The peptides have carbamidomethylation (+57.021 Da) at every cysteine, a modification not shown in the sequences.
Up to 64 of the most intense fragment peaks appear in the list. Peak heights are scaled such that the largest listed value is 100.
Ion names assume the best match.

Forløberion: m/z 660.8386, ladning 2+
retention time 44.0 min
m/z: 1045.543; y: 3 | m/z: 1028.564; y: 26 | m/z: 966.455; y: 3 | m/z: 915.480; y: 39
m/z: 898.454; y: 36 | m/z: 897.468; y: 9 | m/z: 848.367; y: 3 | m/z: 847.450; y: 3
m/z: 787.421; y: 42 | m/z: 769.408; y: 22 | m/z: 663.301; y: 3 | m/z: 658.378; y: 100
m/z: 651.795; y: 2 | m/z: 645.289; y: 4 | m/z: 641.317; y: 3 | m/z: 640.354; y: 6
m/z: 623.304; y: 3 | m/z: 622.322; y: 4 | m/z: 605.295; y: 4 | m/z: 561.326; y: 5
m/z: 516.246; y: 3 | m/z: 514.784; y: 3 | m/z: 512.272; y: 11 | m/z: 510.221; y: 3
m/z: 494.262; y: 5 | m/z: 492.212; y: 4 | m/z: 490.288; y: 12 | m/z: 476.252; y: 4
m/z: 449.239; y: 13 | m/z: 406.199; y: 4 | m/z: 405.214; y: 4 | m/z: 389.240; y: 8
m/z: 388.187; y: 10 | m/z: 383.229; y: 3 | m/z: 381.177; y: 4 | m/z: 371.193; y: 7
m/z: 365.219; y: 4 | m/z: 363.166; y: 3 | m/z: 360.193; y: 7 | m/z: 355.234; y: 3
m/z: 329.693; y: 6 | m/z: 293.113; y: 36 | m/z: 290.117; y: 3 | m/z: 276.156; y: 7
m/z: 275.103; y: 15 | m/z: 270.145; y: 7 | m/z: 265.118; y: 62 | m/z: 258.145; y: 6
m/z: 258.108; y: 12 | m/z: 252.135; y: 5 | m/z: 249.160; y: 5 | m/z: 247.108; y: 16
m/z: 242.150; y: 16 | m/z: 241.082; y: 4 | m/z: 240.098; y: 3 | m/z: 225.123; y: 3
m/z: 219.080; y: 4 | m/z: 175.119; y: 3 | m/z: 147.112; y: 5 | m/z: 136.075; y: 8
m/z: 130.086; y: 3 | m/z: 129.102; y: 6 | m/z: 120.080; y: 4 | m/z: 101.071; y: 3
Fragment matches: y1 +K 147.112, y2 +E 276.156, y3 +I 389.240, y4 +T 490.288, y5 +A 561.326, y6 +P 658.378, y6++ 329.693, y7 +E 787.421, y8 +Q 915.480, y9 +I 1028.564, y9++ 514.784, b2 +EY 293.113, b3 +I 406.199, b5 +QE 663.301, y1-H2O 129.102, y1-NH3 130.086, y2-H2O 258.145, y7-H2O 769.408, y8-H2O 897.468, y8-NH3 898.454, y8-H2O++ 449.239, b2-H2O 275.103, b3-H2O 388.187, b4-H2O 516.246, b5-H2O 645.289, a2 265.118, QE-H2O internal 240.098, IQ internal 242.150, PAT-H2O internal 252.135, QE internal 258.108, PAT internal 270.145, IQE internal 371.193, PATI internal 383.229, YIQ internal 405.214, PATIE internal 512.272, imm. Q 101.071, imm. Y 136.075
Peptide call: EYIQEPATIEK (99%)
Chemical formula: C59H93N13O21 | Calculated mass: 1319.6609 Da | Matched intensity: 83% | Bond coverage: 9 of 10 | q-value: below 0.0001 | Protein match: Mitochondrial ATP synthase subunit G protein (KIW84_070559, A0A9D4ZUL7) | Organism: Pisum sativum

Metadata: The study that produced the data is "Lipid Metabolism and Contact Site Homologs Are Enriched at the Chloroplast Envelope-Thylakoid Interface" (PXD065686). Taxon: Lathyrus oleraceus. Sample details: material: chloroplast membrane fraction; extract: sucrose gradient membrane fraction, in-gel tryptic digest. Proteolysis was carried out with trypsin. The spectra were recorded on Orbitrap Eclipse.